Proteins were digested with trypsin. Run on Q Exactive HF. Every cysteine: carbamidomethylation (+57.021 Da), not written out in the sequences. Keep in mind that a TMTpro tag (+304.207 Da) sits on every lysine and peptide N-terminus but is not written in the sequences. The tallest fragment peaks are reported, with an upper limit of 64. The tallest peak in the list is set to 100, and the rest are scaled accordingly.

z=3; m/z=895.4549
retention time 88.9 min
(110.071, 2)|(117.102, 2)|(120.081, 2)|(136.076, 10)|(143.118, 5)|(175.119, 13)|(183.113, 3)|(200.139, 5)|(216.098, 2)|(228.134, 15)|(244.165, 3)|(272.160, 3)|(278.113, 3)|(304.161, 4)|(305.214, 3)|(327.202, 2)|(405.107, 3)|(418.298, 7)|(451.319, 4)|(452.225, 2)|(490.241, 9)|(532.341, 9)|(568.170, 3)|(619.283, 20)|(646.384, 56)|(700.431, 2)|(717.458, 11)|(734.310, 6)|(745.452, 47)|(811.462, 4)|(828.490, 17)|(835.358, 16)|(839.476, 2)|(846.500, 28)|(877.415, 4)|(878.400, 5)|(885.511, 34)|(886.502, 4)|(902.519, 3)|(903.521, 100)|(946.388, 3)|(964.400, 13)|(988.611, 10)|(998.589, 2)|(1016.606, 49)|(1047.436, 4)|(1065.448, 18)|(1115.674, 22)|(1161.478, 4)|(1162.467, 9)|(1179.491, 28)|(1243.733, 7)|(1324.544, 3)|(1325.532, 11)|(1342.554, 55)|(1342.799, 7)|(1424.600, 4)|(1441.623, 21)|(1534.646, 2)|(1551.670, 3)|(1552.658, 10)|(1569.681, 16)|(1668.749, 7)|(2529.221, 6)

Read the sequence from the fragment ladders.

Charge 3+ and m/z 895.4549 put the neutral mass of the precursor at 2683.343 Da.

y ions, from the C-terminus, starting at water plus a proton (19.018):
y1 175.119: +156.101 = R
y2 304.161: +129.042 = E
y3 490.241: +186.080 = W
y4 619.283: +129.042 = E
y5 734.310: +115.027 = D
y6 835.358: +101.048 = T
y7 964.400: +129.042 = E
y8 1065.448: +101.048 = T
y9 1179.491: +114.043 = N
y10 1342.554: +163.063 = Y
y11 1441.623: +99.069 = V
y12 1569.681: +128.058 = Q
y13 1668.749: +99.068 = V
From: last y ion; to: whole peptide (MH+); difference: 1015.60 = residues not identified by this step

b ladder, starting at 1.007 for a proton, read from the N-terminus:
b1 418.298: +417.291 = L/I with the terminal +304.21
b2 532.341: +114.043 = N
b3 646.384: +114.043 = N
b4 745.452: +99.068 = V
b5 846.500: +101.048 = T
b6 903.521: +57.021 = G
b7 1016.606: +113.085 = L/I
b8 1115.674: +99.068 = V
b9 1243.733: +128.059 = Q
b10 1342.799: +99.066 = V

Assigned peptide LNNVTGIVQVYNTETDEWER, theoretical mass 2683.341 Da. Caveat: nothing in these steps tells L from I.

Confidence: secure, 99%
Marked peaks: 175.119 -> y1 +R, 304.161 -> y2 +E, 490.241 -> y3 +W, 619.283 -> y4 +E, 734.310 -> y5 +D, 835.358 -> y6 +T, 964.400 -> y7 +E, 1065.448 -> y8 +T, 1179.491 -> y9 +N, 1342.554 -> y10 +Y, 1441.623 -> y11 +V, 1569.681 -> y12 +Q, 1668.749 -> y13 +V, 418.298 -> b1 +L, 532.341 -> b2 +N, 646.384 -> b3 +N, 745.452 -> b4 +V, 846.500 -> b5 +T, 903.521 -> b6 +G, 1016.606 -> b7 +I, 1115.674 -> b8 +V, 1243.733 -> b9 +Q, 1342.799 -> b10 +V, 946.388 -> y7-H2O, 1047.436 -> y8-H2O, 1161.478 -> y9-H2O, 1162.467 -> y9-NH3, 1324.544 -> y10-H2O, 1325.532 -> y10-NH3, 1424.600 -> y11-NH3, 1551.670 -> y12-H2O, 1552.658 -> y12-NH3, 828.490 -> b5-H2O, 885.511 -> b6-H2O, 886.502 -> b6-NH3, 998.589 -> b7-H2O, 717.458 -> a4, 988.611 -> a7, 200.139 -> internal VQ-CO, 216.098 -> internal NT, 228.134 -> internal VQ, 272.160 -> internal TGI, 278.113 -> internal YN, 327.202 -> internal VQV, 136.076 -> Y immonium, 305.214 -> tag ion